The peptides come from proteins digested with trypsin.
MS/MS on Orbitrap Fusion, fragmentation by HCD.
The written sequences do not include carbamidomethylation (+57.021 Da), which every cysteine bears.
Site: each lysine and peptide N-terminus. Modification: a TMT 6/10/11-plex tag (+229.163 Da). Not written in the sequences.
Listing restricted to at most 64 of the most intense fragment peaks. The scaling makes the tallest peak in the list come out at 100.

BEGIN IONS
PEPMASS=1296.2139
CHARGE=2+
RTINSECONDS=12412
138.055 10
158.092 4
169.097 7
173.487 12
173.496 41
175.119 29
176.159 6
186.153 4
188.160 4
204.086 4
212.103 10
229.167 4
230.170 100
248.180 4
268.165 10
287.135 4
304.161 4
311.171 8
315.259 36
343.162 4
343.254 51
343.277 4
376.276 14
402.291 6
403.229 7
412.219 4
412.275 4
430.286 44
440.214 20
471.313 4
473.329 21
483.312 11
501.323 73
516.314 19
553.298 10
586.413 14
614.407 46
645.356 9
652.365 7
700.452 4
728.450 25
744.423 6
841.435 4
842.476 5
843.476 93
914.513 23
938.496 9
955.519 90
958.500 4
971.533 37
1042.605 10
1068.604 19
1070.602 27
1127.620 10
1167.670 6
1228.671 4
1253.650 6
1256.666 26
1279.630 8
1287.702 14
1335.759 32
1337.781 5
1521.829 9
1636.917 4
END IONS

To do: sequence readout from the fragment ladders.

The uncharged mass of the precursor at m/z 1296.2139 (2+) is 2590.413 Da.

y ions: C-terminus first, starting mass water plus a proton (19.018):
y1 175.119: +156.101 = R
y2 304.161: +129.042 = E
y3 403.229: +99.068 = V
y4 516.314: +113.085 = L/I
y5 645.356: +129.042 = E
y6 744.423: +99.067 = V
y8 955.519: +211.096 = a gap that may be N + P (this step gives no order)
y9 1068.604: +113.085 = L/I
y10 1167.670: +99.066 = V
y12 1335.759: +168.089 = a gap that may be A + P (this step gives no order)
y? 1521.829: +186.070 = a gap that may be W, or A + D, or E + G (this step gives no order)
Going from the last y ion to the whole peptide (MH+): 1069.59 = an unread stretch

b series, read from the N-terminus, starting from a proton (1.007):
b1 343.254: +342.247 = L/I with the terminal +229.16
b2 430.286: +87.032 = S
b3 501.323: +71.037 = A
b4 614.407: +113.084 = L/I
b5 728.450: +114.043 = N
b6 843.476: +115.026 = D
b7 914.513: +71.037 = A
b8 971.533: +57.020 = G
b9 1070.602: +99.069 = V
b10 1127.620: +57.018 = G
b11 1256.666: +129.046 = E
b? 1636.917: +380.251 = an unread stretch

Reading, N- to C-terminus: LSALNDAGVGE(168.089 Da)VL(211.096 Da)VELVER (unresolved stretches are given as masses). L = Leu or Ile.

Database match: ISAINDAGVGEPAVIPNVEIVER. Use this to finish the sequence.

168.089: PA, 168.090 by calculation
211.096: PN, 211.096 by calculation
Its calculated mass is 2590.417 Da, and the precursor gives 2590.413.

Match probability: 0.99
Peak assignments:
mz,ion
158.092,y1-NH3
169.097,internal PA
175.119,y1
212.103,internal PN
230.170,cleaved tag
268.165,internal PAV
287.135,y2-NH3
304.161,y2
311.171,internal PNV
315.259,a1
343.162,internal IND
343.254,b1
402.291,a2
403.229,y3
412.275,b2-H2O
430.286,b2
440.214,internal PNVE
473.329,a3
483.312,b3-H2O
501.323,b3
516.314,y4
553.298,internal PNVEI
586.413,a4
614.407,b4
645.356,y5
652.365,internal PNVEIV
700.452,a5
728.450,b5
744.423,y6
841.435,y7-NH3
843.476,b6
914.513,b7
938.496,y8-NH3
955.519,y8
971.533,b8
1042.605,a9
1068.604,y9
1070.602,b9
1127.620,b10
1167.670,y10
1228.671,a11
1256.666,b11
1287.702,prec-NH3++
1335.759,y12
1521.829,y14
1636.917,b15